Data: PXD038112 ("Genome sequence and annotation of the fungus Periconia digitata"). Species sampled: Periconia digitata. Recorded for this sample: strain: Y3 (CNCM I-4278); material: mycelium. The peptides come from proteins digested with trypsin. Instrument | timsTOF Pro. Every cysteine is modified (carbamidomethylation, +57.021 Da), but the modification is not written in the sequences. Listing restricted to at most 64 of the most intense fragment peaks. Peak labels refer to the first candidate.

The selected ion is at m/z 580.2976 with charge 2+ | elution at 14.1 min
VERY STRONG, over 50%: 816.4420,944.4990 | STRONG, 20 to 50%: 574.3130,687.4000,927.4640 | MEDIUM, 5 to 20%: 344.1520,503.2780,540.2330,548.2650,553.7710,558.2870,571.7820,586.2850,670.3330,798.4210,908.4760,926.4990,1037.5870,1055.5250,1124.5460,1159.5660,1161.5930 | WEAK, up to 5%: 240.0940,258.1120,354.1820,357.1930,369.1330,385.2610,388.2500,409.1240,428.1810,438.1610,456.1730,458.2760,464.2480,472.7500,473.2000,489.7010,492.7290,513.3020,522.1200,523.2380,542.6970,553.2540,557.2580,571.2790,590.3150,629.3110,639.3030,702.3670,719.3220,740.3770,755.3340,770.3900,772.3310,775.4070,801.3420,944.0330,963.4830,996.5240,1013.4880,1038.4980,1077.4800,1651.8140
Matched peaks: 344.1520 (b3), 388.2500 (y3), 456.1730 (b4-NH3), 464.2480 (y8-NH3++), 472.7500 (y8++), 473.2000 (b4), 503.2780 (y4), 558.2870 (a5), 571.7820 (p-NH3++), 574.3130 (y5), 586.2850 (b5), 639.3030 (b6-H2O), 687.4000 (y6), 755.3340 (b7-NH3), 772.3310 (b7), 798.4210 (y7-H2O), 816.4420 (y7), 926.4990 (y8-H2O), 927.4640 (y8-NH3), 944.4990 (y8), 1013.4880 (b9), 1055.5250 (y9-NH3)
Candidate sequences:
* SQQELADLQK: firm, 99%
Mods: none
Formula: C48H82N14O19
Monoisotopic mass: 1158.5881 Da
Protein's organism: Periconia digitata
Termini: one end was not made by the enzyme
Residues whose order the peaks leave open: S1-Q2, L8-Q9